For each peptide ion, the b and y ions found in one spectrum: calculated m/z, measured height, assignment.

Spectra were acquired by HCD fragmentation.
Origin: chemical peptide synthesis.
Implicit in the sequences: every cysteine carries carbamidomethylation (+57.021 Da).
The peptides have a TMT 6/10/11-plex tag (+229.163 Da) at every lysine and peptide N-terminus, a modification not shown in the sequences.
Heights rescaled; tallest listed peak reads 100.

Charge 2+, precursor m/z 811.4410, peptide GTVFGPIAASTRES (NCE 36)
<pre>
106.050 -> 1 <y1>
235.092 -> 2 <y2>
287.192 -> 37 <b1>
388.239 -> 93 <b2>
391.194 -> 9 <y3>
466.246 -> 2 <y9^2+>
487.308 -> 100 <b3>
492.241 -> 10 <y4>
579.273 -> 13 <y5>
634.376 -> 62 <b4>
650.310 -> 15 <y6>
691.398 -> 84 <b5>
694.398 -> 36 <b12^2+>
721.348 -> 19 <y7>
758.920 -> 26 <b13^2+>
788.450 -> 6 <b6>
834.432 -> 4 <y8>
901.534 -> 32 <b7>
931.484 -> 28 <y9>
972.572 -> 29 <b8>
988.506 -> 50 <y10>
1043.609 -> 19 <b9>
1130.641 -> 8 <b10>
1135.574 -> 45 <y11>
1231.688 -> 3 <b11>
1234.643 -> 15 <y12>
1335.690 -> 8 <y13>
</pre>

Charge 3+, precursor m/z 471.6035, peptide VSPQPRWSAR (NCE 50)
<pre>
175.119 -> 50 <y1>
246.156 -> 7 <y2>
329.239 -> 58 <b1>
333.188 -> 12 <y3>
386.714 -> 2 <y6^2+>
416.271 -> 100 <b2>
447.772 -> 2 <b6^2+>
499.270 -> 3 <y8^2+>
513.323 -> 1 <b3>
519.267 -> 15 <y4>
542.786 -> 1 <y9^2+>
641.382 -> 4 <b4>
</pre>

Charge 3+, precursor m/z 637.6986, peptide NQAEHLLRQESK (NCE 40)
<pre>
344.213 -> 30 <b1>
376.276 -> 37 <y1>
405.209 -> 93 <b5^2+>
438.759 -> 7 <y5^2+>
461.751 -> 26 <b6^2+>
463.308 -> 48 <y2>
472.272 -> 31 <b2>
495.301 -> 7 <y6^2+>
518.293 -> 7 <b7^2+>
543.309 -> 34 <b3>
551.843 -> 9 <y7^2+>
592.350 -> 23 <y3>
596.343 -> 17 <b8^2+>
620.372 -> 41 <y8^2+>
660.373 -> 5 <b9^2+>
672.351 -> 100 <b4>
684.893 -> 6 <y9^2+>
720.409 -> 55 <y4>
724.894 -> 13 <b10^2+>
768.410 -> 5 <b11^2+>
784.441 -> 15 <y11^2+>
809.410 -> 36 <b5>
922.494 -> 13 <b6>
989.594 -> 6 <y6>
1035.578 -> 12 <b7>
1239.737 -> 3 <y8>
</pre>

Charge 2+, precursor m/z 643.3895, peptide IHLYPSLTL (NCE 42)
<pre>
132.102 -> 5 <y1>
233.150 -> 14 <y2>
343.254 -> 32 <b1>
378.734 -> 10 <b4^2+>
470.776 -> 1 <b6^2+>
480.313 -> 100 <b2>
530.318 -> 1 <y5>
593.397 -> 59 <b3>
756.461 -> 22 <b4>
940.545 -> 1 <b6>
</pre>

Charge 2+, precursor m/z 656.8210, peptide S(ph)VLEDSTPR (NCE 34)
<pre>
175.119 -> 14 <y1>
272.172 -> 21 <y2>
373.219 -> 4 <y3>
397.169 -> 17 <b1>
460.251 -> 100 <y4>
496.237 -> 3 <b2>
575.278 -> 15 <y5>
609.321 -> 8 <b3>
704.321 -> 9 <y6>
738.364 -> 9 <b4>
817.405 -> 14 <y7>
853.391 -> 16 <b5>
916.473 -> 15 <y8>
940.423 -> 1 <b6>
</pre>

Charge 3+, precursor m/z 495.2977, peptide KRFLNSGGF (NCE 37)
<pre>
166.086 -> 100 <y1>
223.108 -> 40 <y2>
280.129 -> 3 <y3>
294.218 -> 2 <b1^2+>
367.161 -> 1 <y4>
372.268 -> 6 <b2^2+>
445.802 -> 5 <b3^2+>
502.344 -> 9 <b4^2+>
559.366 -> 31 <b5^2+>
587.428 -> 2 <b1>
602.882 -> 28 <b6^2+>
631.393 -> 60 <b7^2+>
659.903 -> 59 <b8^2+>
897.458 -> 2 <y8>
</pre>

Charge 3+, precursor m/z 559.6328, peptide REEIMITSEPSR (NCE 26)
<pre>
175.119 -> 20 <y1>
258.161 -> 4 <b2^2+>
322.682 -> 27 <b3^2+>
338.667 -> 5 <y6^2+>
359.204 -> 58 <y3>
379.224 -> 11 <b4^2+>
395.209 -> 3 <y7^2+>
444.744 -> 32 <b5^2+>
488.246 -> 6 <y4>
501.286 -> 41 <b6^2+>
551.810 -> 21 <b7^2+>
575.278 -> 22 <y5>
595.326 -> 13 <b8^2+>
659.847 -> 100 <b9^2+>
676.326 -> 45 <y6>
708.374 -> 4 <b10^2+>
751.890 -> 16 <b11^2+>
757.441 -> 3 <b4>
789.410 -> 20 <y7>
888.481 -> 8 <b5>
920.451 -> 8 <y8>
1033.535 -> 8 <y9>
</pre>

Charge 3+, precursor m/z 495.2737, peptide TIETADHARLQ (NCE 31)
<pre>
147.076 -> 49 <y1>
312.682 -> 92 <y5^2+>
331.218 -> 7 <b1>
370.196 -> 25 <y6^2+>
405.714 -> 7 <y7^2+>
416.262 -> 20 <y3>
444.302 -> 33 <b2>
456.238 -> 32 <y8^2+>
487.299 -> 100 <y4>
499.261 -> 13 <b7^2+>
573.345 -> 84 <b3>
612.830 -> 24 <b9^2+>
624.358 -> 66 <y5>
669.372 -> 20 <b10^2+>
674.392 -> 48 <b4>
739.385 -> 48 <y6>
745.429 -> 25 <b5>
810.422 -> 13 <y7>
860.456 -> 85 <b6>
</pre>

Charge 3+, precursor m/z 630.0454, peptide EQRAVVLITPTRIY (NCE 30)
<pre>
513.319 -> 50 <b7^2+>
569.861 -> 50 <b8^2+>
620.385 -> 100 <b9^2+>
649.367 -> 50 <y5>
</pre>

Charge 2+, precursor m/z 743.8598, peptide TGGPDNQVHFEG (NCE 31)
<pre>
331.218 -> 4 <b1>
352.150 -> 5 <y3>
388.239 -> 3 <b2>
445.261 -> 8 <b3>
489.209 -> 41 <y4>
568.288 -> 100 <b9^2+>
588.278 -> 4 <y5>
641.823 -> 32 <b10^2+>
657.341 -> 21 <b5>
706.344 -> 38 <b11^2+>
771.383 -> 8 <b6>
830.379 -> 4 <y7>
899.442 -> 39 <b7>
998.510 -> 70 <b8>
1135.569 -> 3 <b9>
1156.502 -> 2 <y11>
</pre>

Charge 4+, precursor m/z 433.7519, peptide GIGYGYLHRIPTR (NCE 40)
<pre>
175.119 -> 32 <y1>
260.493 -> 2 <y6^3+>
276.167 -> 2 <y2>
287.192 -> 49 <b1>
321.706 -> 5 <y5^2+>
373.219 -> 22 <y3>
390.235 -> 25 <y6^2+>
400.276 -> 41 <b2>
446.777 -> 23 <y7^2+>
457.297 -> 100 <b3>
486.303 -> 17 <y4>
528.309 -> 9 <y8^2+>
556.820 -> 40 <y9^2+>
620.361 -> 9 <b4>
638.352 -> 3 <y10^2+>
677.382 -> 12 <b5>
840.445 -> 2 <b6>
</pre>